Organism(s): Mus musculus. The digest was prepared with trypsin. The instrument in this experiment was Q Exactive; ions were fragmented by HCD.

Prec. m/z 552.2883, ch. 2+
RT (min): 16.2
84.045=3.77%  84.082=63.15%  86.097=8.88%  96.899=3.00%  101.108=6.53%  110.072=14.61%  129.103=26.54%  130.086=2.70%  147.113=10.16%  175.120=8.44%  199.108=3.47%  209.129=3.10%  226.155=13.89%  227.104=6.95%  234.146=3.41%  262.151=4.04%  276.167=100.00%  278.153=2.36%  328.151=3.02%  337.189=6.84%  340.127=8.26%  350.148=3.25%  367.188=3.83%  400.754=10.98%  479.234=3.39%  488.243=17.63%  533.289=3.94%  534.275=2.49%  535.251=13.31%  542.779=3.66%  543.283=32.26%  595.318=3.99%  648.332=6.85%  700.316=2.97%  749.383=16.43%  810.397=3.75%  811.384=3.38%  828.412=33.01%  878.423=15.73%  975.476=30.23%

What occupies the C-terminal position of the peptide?
K, lysine.

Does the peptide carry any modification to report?
No, nothing to report.

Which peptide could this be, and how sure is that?
  KPSNASDKEK: 99%

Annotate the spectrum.
84.045 → imm. E-H2O
84.082 → imm. K-NH3
101.108 → a(1)+
129.103 → y(1)-H2O+
130.086 → y(1)-NH3+
147.113 → y(1)+
209.129 → b(2)-NH3+
226.155 → b(2)+
479.234 → b(9)++
488.243 → y(9)++
543.283 → precursor-H2O++
878.423 → y(8)+
975.476 → y(9)+

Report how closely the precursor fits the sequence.
The error is +0.2 ppm relative to the theoretical m/z of 552.2882.

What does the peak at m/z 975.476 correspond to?
m/z 975.476: y(9)+, the last 9 residues (PSNASDKEK), charge 1+.

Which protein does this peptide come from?
SAM domain-containing protein SAMSN-1 (Samsn1, P57725), residues 5 to 14 (other genes whose proteins hold it: 1).